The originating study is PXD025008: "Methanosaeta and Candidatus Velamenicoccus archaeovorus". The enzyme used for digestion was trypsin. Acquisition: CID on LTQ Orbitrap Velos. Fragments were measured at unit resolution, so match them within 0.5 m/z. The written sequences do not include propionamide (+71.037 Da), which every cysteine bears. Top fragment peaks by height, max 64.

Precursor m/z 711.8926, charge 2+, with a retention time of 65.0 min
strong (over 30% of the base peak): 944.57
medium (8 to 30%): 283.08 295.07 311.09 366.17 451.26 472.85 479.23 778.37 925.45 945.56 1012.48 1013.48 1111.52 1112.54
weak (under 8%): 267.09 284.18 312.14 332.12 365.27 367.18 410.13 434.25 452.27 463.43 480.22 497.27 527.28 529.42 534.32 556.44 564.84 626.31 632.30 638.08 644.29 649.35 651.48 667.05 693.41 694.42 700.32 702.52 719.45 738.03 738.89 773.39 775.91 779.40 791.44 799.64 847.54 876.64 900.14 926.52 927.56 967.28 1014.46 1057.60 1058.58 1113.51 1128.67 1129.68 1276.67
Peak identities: 267.09 -> a2, 295.07 -> b2, 366.17 -> b3, 367.18 -> b3 13C, 451.26 -> a4, 472.85 -> y8 2+, 479.23 -> b4, 480.22 -> b4 13C, 529.42 -> y9 2+, 632.30 -> y5, 702.52 -> y6-NH3, 791.44 -> b7, 944.57 -> y8, 945.56 -> y8 13C, 1057.60 -> y9, 1058.58 -> y9 13C, 1111.52 -> b10-H2O or y10-NH3, 1128.67 -> y10, 1276.67 -> b11
Proposed peptide: FFALPQSPQLFK, probability 99%
Calculated mass: 1421.7707 Da | Error: -0.1 ppm | Cleavages seen: 5 of 11 | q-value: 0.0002 | Precursor neutral mass: 1421.771 Da | Residues whose order the peaks leave open: P5-S7, P8-F11